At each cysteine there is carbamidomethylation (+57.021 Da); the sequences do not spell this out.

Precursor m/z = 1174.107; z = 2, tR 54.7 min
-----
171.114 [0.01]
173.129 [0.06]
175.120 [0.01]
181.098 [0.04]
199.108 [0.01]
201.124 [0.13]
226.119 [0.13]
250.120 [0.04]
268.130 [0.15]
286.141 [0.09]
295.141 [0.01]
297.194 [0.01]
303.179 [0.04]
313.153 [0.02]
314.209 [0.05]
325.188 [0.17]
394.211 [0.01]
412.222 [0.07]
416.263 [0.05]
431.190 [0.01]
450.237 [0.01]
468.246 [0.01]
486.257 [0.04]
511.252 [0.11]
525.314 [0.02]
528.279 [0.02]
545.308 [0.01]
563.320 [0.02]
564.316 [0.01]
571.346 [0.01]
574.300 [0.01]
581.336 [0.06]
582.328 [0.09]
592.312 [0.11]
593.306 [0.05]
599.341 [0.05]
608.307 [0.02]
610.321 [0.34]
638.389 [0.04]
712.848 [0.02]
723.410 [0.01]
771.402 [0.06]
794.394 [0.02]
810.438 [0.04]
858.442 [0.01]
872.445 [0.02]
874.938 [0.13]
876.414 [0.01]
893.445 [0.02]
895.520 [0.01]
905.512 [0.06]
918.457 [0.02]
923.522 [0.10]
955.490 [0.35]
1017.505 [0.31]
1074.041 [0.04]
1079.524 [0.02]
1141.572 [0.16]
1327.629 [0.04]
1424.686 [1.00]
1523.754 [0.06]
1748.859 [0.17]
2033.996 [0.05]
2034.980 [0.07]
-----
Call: SLIPTSPQVPGEWPSPEELGAR
Confidence in the match: firm
Also possible: nothing close
Modified residues: none
Elemental formula: C105H163N27O34
Cleavages seen: 15 of 21
From protein: Protein Smaug homolog 2 (SAMD4B, Q5PRF9)
Stretches of unproven order: S1-L2, P4-T5, P7-Q8, G11-E12, P16-E17, G20-A21
Fragment annotation: 175.12 = y1, 303.18 = y3, 416.26 = y4, 545.31 = y5, 771.40 = y7, 858.44 = y8, 955.49 = y9, 1141.57 = y10, 1327.63 = y12, 1424.69 = y13, 712.85 = y13^2, 1523.75 = y14, 1748.86 = y16, 874.94 = y16^2, 918.46 = y17^2, 2034.00 = y19, 1017.51 = y19^2, 1074.04 = y20^2, 201.12 = b2, 314.21 = b3, 599.34 = b6, 923.52 = b9, 528.28 = y5-NH3, 581.34 = b6-H2O, 905.51 = b9-H2O, 173.13 = a2, 571.35 = a6, 171.11 = internal-LG, 181.10 = internal-PT-H2O, 199.11 = internal-PT, 226.12 = internal-PQ, 268.13 = internal-PTS-H2O, 286.14 = internal-PTS, 295.14 = internal-SPQ-H2O, 313.15 = internal-SPQ, 325.19 = internal-PQV, 412.22 = internal-SPQV, 511.25 = internal-PTSPQ, 608.31 = internal-PQVPGE, 610.32 = internal-PTSPQV

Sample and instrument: The biological material was derived from Homo sapiens. Peptides were fragmented with HCD.